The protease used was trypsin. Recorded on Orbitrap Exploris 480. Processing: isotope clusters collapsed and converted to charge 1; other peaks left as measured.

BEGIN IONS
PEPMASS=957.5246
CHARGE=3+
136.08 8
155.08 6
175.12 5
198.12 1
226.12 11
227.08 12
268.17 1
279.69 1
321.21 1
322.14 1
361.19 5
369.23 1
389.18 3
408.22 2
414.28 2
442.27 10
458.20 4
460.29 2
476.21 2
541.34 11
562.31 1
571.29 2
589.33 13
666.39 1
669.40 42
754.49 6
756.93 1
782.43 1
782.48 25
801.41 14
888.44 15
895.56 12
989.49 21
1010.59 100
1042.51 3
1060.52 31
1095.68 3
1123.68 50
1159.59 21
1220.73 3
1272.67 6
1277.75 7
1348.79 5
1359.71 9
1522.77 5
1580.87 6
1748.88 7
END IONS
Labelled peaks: 175.12 (y1 +R), 460.29 (y4 +AIT), 589.33 (y5 +E), 801.41 (y7 +PD), 888.44 (y8 +S), 989.49 (y9 +T), 1060.52 (y10 +A), 1159.59 (y11 +V), 1272.67 (y12 +L), 1359.71 (y13 +S), 1522.77 (y14 +Y), 442.27 (b1 +(tmtpro)-H), 541.34 (b2 +V), 669.40 (b3 +Q), 782.48 (b4 +I), 895.56 (b5 +L), 1010.59 (b6 +D), 1123.68 (b7 +L), 1220.73 (b8 +P), 1277.75 (b9 +G), 1348.79 (b10 +A), 1042.51 (y10-18), 1580.87 (b12-18), 414.28 (a1), 754.49 (a4), 1095.68 (a7), 155.08 (int. PG), 226.12 (int. PGA), 268.17 (int. LPG), 322.14 (int. AYS), 389.18 (int. PGAY), 476.21 (int. PGAYS), 136.08 (immonium Y)
Suggested sequence: (tmtpro)-HVQILDLPGAYSLVATSPDEAITR
Estimated confidence: 99%
Monoisotopic mass: 2869.5510 Da; Matched intensity: 91%; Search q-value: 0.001; Precursor neutral mass: 2869.552 Da